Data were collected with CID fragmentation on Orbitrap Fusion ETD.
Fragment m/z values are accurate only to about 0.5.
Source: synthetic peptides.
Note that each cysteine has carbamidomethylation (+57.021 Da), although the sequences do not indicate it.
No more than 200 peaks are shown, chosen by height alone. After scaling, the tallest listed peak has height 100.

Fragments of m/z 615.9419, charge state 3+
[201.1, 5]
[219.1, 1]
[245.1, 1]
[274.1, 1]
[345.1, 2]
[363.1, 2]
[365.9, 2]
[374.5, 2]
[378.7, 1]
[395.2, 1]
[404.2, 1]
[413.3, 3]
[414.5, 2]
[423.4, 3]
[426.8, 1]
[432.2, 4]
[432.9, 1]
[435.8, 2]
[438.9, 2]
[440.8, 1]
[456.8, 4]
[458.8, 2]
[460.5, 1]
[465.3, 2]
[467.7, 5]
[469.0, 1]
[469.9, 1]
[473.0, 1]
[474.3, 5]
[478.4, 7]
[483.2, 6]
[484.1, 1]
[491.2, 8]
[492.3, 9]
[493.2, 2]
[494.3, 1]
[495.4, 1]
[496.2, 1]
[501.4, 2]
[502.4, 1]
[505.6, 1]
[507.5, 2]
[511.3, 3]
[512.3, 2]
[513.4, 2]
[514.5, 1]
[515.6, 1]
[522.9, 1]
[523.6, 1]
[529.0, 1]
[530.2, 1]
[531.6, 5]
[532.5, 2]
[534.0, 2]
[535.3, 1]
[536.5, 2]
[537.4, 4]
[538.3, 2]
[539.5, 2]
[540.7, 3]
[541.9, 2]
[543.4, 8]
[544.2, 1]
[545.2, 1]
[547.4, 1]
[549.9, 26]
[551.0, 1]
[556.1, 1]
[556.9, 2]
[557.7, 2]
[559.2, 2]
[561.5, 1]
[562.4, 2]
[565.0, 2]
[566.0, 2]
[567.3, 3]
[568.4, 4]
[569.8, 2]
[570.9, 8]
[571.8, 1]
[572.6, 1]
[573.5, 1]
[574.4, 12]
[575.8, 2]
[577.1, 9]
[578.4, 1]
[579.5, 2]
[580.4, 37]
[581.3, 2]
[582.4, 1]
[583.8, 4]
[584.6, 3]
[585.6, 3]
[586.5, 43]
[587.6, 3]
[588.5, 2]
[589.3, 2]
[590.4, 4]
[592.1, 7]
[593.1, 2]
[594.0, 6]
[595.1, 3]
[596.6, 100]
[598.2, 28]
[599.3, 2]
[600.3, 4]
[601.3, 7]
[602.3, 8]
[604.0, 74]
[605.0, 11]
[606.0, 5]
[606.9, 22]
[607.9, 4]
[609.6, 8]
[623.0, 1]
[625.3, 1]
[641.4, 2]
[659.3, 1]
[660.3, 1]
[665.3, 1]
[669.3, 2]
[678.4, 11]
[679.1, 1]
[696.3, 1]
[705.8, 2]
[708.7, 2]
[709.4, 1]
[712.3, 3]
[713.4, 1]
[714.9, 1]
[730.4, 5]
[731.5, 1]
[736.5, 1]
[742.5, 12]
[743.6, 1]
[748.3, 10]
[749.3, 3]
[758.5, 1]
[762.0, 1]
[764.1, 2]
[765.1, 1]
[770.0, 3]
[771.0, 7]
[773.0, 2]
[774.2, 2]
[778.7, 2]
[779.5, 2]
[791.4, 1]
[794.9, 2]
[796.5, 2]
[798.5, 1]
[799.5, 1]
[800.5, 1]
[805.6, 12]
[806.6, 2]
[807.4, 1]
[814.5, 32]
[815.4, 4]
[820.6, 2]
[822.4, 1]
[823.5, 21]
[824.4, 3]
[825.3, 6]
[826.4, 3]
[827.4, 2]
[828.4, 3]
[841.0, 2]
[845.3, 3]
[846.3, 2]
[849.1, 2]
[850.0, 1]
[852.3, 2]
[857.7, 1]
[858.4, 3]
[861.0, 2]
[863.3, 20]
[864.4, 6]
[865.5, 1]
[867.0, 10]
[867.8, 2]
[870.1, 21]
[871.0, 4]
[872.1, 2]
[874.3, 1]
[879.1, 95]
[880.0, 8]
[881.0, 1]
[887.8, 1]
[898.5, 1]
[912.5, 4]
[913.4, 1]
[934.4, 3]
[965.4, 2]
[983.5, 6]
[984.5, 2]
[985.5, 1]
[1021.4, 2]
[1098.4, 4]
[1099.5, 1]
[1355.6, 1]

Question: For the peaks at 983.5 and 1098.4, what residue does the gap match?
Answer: Gap of 114.9 observed, consistent with residue mass 115.0 for aspartate (D).

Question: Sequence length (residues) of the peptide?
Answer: 17 residues in total.

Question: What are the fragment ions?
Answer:
363.1  y4
432.2  y8^2
456.8  b8^2
467.7  y9^2
491.2  y5
492.3  b9^2
511.3  y10^2
549.9  b10^2
567.3  b5
580.4  b16-H2O^3
586.5  b16^3
601.3  y6-H2O
678.4  b12^2 or b6-H2O
742.5  b13^2
748.3  y7
749.3  y7 isotope
771.0  b14^2
805.6  b15-H2O^2
814.5  b15^2
823.5  y15^2
825.3  b7
826.4  b7 isotope
863.3  y8
864.4  y8 isotope
867.0  y16^2
870.1  b16-H2O^2
879.1  b16^2
912.5  b8
913.4  b8 isotope
934.4  y9
983.5  b9
984.5  b9 isotope
1021.4  y10
1098.4  b10
1099.5  b10 isotope

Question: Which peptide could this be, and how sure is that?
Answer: LSTQHEESADEQKGSEA
Confidence: 99%
Other contenders: nothing close

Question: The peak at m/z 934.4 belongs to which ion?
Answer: The peak at m/z 934.4 is y9: the last 9 residues (ADEQKGSEA), charge 1+.

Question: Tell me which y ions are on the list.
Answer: y4, y5, y7, y8, y9, y10, y15 and y16.

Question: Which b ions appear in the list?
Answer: b5, b7, b8, b9, b10, b13, b14, b15 and b16.